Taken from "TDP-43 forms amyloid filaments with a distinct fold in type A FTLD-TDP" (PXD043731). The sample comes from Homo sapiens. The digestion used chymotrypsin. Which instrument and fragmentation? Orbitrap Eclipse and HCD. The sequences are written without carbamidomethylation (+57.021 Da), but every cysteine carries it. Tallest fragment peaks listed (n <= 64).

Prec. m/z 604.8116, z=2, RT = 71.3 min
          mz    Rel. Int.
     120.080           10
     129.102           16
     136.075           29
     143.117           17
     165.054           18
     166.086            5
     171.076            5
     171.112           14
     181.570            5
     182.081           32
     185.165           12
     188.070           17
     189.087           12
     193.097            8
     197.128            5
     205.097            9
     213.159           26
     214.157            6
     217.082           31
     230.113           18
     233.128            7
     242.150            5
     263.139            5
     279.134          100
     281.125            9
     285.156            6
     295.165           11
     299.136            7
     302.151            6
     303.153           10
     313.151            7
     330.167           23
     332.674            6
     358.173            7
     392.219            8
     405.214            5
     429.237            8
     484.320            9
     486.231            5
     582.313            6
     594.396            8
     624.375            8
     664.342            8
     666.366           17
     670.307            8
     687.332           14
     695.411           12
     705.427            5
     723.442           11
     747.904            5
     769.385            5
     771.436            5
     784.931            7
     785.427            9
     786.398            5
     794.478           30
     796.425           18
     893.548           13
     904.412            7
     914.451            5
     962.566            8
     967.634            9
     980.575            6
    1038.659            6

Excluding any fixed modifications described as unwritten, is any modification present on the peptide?
No reportable modification.

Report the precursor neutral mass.
Neutral mass: 1207.609 Da; formula: (m/z − 1.00728) × 2.

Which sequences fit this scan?
SELVSNGVQIY
Reliability: 99%
Other contenders: -

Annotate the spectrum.
ion	m/z
y1 +Y	182.08
y2 +I	295.17
b2 +SE	217.08
b3 +L	330.17
b4 +V	429.24
b7 +SNG	687.33
b8 +V	786.40
b9 +Q	914.45
y3-H2O	405.21
b7-NH3	670.31
a2	189.09
int(GVQ)	285.16
int(VSNG)	358.17
immonium Y	136.08

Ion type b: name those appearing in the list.
b2, b3, b4, b7, b8 and b9.

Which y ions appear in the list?
y1 and y2.

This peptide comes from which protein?
Septin-6 (SEPTIN6, Q14141), residues 203 to 213 (other genes whose proteins hold it: 2).